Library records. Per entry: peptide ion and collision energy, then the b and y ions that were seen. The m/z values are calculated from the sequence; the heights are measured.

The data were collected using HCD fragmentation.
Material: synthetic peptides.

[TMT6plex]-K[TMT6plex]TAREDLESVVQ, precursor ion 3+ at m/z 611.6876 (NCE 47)
147.076;999(y1)  246.145;155(y2)  294.218;36(b1(2+))  344.742;71(b2(2+))  380.260;36(b3(2+))  458.311;59(b4(2+))
522.832;59(b5(2+))  580.345;630(b6(2+))  587.428;71(b1)  636.887;71(b7(2+))  701.409;238(b8(2+))  744.925;59(b9(2+))
759.513;24(b3)  1159.684;12(b6)

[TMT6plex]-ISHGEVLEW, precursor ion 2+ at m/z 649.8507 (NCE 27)
205.097;80(y1)  312.687;30(b4(2+))  334.140;70(y2)  343.254;10(b1)  377.208;450(b5(2+))  426.742;939(b6(2+))
430.286;20(b2)  447.224;40(y3)  483.285;430(b7(2+))  546.292;10(y4)  547.806;999(b8(2+))  567.345;80(b3)
624.367;30(b4)  753.409;210(b5)  852.478;320(b6)  965.562;350(b7)  1094.604;150(b8)

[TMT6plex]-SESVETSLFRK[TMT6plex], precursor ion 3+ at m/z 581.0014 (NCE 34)
317.202;110(b1)  340.226;60(y3(2+))  376.276;400(y1)  396.768;60(y4(2+))  440.284;70(y5(2+))  446.245;180(b2)
490.808;999(y6(2+))  532.377;20(y2)  533.277;190(b3)  555.329;70(y7(2+))  604.864;50(y8(2+))  632.345;270(b4)
648.380;260(y9(2+))  679.445;10(y3)  683.364;120(b10(2+))  712.901;110(y10(2+))  761.388;380(b5)  862.436;40(b6)
879.561;10(y5)  949.468;90(b7)  980.609;20(y6)  1062.552;30(b8)  1109.652;30(y7)  1209.620;10(b9)

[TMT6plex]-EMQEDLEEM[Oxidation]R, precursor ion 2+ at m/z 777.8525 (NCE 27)
175.119;125(y1)  322.154;375(y2)  359.213;250(b1)  451.197;125(y3)  693.324;624(y5)  747.354;250(b4)
862.381;999(b5)  1104.508;250(b7)  1233.551;375(b8)

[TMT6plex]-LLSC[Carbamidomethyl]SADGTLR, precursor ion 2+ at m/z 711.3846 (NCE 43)
175.119;669(y1)  288.203;70(y2)  343.254;549(b1)  446.272;999(y4)  456.338;240(b2)  543.370;150(b3)
632.336;40(y6)  719.368;40(y7)  790.433;80(b5)  861.470;30(b6)  966.431;60(y9)  976.497;100(b7)
1033.519;40(b8)  1079.515;60(y10)  1247.650;30(b10)

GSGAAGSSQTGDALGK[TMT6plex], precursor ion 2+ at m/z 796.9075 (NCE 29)
273.119;70(b4)  344.156;190(b5)  376.276;110(y1)  433.297;999(y2)  488.210;80(b7)  546.381;509(y3)
617.418;390(y4)  660.852;210(y12(2+))  703.301;110(b9)  732.445;170(y5)  789.467;839(y6)  890.514;859(y7)
1018.573;380(y8)  1105.605;569(y9)  1160.518;70(b14)  1192.637;270(y10)  1249.659;599(y11)  1320.696;80(y12)

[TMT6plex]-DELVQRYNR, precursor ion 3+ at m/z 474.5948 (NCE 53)
175.119;509(y1)  289.162;120(y2)  304.667;10(y4(2+))  345.197;999(b1)  452.225;120(y3)  474.240;929(b2)
474.772;10(y7(2+))  587.324;160(b3)  686.392;20(b4)

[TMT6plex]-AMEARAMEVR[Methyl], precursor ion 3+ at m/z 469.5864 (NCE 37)
189.135;599(y1)  288.203;869(y2)  301.207;180(b1)  394.718;170(b5(2+))  417.246;170(y3)  423.734;999(y7(2+))
430.237;70(b6(2+))  432.248;410(b2)  488.256;30(y8(2+))  495.757;110(b7(2+))  548.286;240(y4)  553.776;80(y9(2+))
560.278;719(b8(2+))  561.290;799(b3)  609.812;70(b9(2+))  619.323;519(y5)  632.328;110(b4)